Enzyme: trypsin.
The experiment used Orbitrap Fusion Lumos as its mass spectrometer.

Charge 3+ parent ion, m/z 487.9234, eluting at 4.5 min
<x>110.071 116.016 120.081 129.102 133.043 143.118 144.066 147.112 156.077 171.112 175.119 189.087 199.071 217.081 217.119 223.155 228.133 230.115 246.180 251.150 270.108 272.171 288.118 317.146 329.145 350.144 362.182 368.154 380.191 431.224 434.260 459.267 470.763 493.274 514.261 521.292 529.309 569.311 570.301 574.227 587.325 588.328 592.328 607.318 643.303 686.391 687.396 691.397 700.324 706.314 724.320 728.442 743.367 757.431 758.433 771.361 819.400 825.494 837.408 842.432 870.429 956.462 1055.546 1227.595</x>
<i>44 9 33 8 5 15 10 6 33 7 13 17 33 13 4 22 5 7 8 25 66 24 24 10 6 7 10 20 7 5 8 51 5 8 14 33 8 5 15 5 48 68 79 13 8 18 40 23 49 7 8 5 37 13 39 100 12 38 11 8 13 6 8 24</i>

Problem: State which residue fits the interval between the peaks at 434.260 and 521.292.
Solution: Gap of 87.032 observed, consistent with residue mass 87.032 for serine (S).

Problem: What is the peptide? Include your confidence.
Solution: IREDEGAVASSTVK (99%)

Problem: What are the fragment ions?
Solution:
y1-H2O	129.102
y1	147.112
int GAV	228.133
y2	246.180
y4	434.260
b4	514.261
y5	521.292
y6	592.328
b5	643.303
y7	691.397
b6	700.324
a7	743.367
b7	771.361
a8	842.432
b8	870.429

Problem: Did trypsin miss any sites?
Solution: 1 left uncut: after R2.

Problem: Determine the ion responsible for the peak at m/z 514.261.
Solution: Identity of m/z 514.261: b4 - the first 4 residues (IRED), charge 1+.

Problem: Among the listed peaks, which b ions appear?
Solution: b4, b5, b6, b7 and b8.